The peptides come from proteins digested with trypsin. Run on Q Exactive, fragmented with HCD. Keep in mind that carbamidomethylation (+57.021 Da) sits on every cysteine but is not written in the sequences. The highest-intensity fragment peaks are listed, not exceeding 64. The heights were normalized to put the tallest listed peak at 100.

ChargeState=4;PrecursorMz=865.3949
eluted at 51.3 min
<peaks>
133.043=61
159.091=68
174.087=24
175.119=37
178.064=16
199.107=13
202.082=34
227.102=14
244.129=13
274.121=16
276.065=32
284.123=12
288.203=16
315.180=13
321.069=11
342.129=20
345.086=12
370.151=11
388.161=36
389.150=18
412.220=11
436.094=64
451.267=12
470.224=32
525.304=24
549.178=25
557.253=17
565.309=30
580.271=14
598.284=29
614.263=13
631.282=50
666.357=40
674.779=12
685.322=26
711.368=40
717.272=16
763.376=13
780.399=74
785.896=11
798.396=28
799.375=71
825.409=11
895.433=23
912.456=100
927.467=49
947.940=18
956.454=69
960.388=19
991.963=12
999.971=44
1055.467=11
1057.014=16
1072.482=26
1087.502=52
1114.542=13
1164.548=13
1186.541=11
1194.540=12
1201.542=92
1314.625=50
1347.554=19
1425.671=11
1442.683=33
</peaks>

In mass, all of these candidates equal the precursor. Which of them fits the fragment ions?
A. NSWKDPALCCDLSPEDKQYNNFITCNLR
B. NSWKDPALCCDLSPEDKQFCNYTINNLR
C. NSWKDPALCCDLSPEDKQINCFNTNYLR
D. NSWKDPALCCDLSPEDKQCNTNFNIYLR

The answer is C. How many b and y ions does each candidate match? 14 for A, 14 for B, 22 for C and 15 for D.

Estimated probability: 0.99
Fragment assignments: y1 +R = 175.12, y2 +L = 288.20, y3 +Y = 451.27, y4 +N = 565.31, y5 +T = 666.36, y6 +N = 780.40, y7 +F = 927.47, y8 +C = 1087.50, y9 +N = 1201.54, y10 +I = 1314.63, y11 +Q = 1442.68, y12(2+) +K = 785.90, y15(2+) +PED = 956.45, y16(2+) +S = 999.97, b2 +NS = 202.08, b3 +W = 388.16, b5 +KD = 631.28, b7 +PA = 799.38, b8 +L = 912.46, b9 +C = 1072.48, b11 +CD = 1347.55, b20(2+) = 1186.54, y6-NH3 = 763.38, y15-NH3(2+) = 947.94, b3-H2O = 370.15, b5-NH3 = 614.26, b8-NH3 = 895.43, b9-NH3 = 1055.47, a2 = 174.09, internal PE-CO = 199.11, internal PE = 227.10, internal KD = 244.13, internal SW = 274.12, internal CD = 276.07, internal DPA = 284.12, internal WK = 315.18, internal CC = 321.07, internal PED = 342.13, internal CDL = 389.15, internal KDPA = 412.22, internal CCD = 436.09, internal PEDK = 470.22, internal LCCD = 549.18, internal PEDKQ = 598.28, internal PEDKQI = 711.37, internal PALCCD = 717.27, Imm-C(cam) = 133.04, Imm-W = 159.09